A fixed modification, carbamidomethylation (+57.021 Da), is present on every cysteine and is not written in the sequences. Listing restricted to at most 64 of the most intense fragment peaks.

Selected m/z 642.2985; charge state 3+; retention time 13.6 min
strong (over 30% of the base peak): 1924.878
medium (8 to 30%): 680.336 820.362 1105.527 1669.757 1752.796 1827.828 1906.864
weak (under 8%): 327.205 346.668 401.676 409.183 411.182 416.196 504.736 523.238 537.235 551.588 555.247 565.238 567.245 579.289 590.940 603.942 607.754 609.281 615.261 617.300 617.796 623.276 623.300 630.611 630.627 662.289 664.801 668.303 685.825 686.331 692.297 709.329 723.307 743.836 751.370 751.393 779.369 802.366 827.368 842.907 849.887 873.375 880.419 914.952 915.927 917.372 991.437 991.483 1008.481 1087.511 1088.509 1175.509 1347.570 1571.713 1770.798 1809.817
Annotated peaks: 579.289 y4, 680.336 y5 +T, 751.370 y6 +A, 880.419 y7 +E, 1008.481 y8 +Q, 504.736 y8(2+), 1105.527 y9 +P, 617.300 y10(2+) +Q, 685.825 y11(2+) +H, 1669.757 y14 +PSD, 1770.798 y15 +T, 590.940 y15(3+), 1827.828 y16 +G, 555.247 b6, 692.297 b7 +H, 820.362 b8 +Q, 523.238 b10(2+) +PQ, 623.276 b12(2+) +EA, 991.437 y8-17, 1087.511 y9-18, 1088.509 y9-17, 1752.796 y15-18, 1809.817 y16-18, 537.235 b6-18, 401.676 b8-18(2+), 664.801 b13-18(2+), 802.366 b15-18(2+), 1924.878 precursor, 565.238 int PSDHQ, 662.289 int PSDHQP, 617.796 y10(2+)+i, 686.331 y11(2+)+i
Likeliest peptide: PGTPSDHQPQEATQFER [very high]
Modified residues: none
Theoretical neutral mass: 1923.8711 Da
Mass error: +1.3 ppm
Protein match: GRB10-interacting GYF protein 2 (Gigyf2, Q6Y7W8)
Position in protein: 381-397
Observed mass: 1923.874 Da
Order not shown by the fragments: P4-D6, Q14-R17

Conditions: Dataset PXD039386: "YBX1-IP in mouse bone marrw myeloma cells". Species: Mus musculus. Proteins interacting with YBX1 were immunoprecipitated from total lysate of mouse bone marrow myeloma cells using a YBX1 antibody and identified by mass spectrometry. Cell lysis, YBX1 immunoprecipitation, SDS-PAGE, in-gel reduction (DTT), alkylation (iodoacetamide) and trypsin digestion, peptide extraction with acetonitrile/formic acid; LC-MS/MS on Q Exactive HF. Conditions of this sample: material: bone marrow myeloma cells; treatment: immunoprecipitation with anti-YBX1 antibody; extract: YBX1 immunoprecipitate, in-gel trypsin digest. The sample was digested using trypsin. Setup: Q Exactive HF, CID.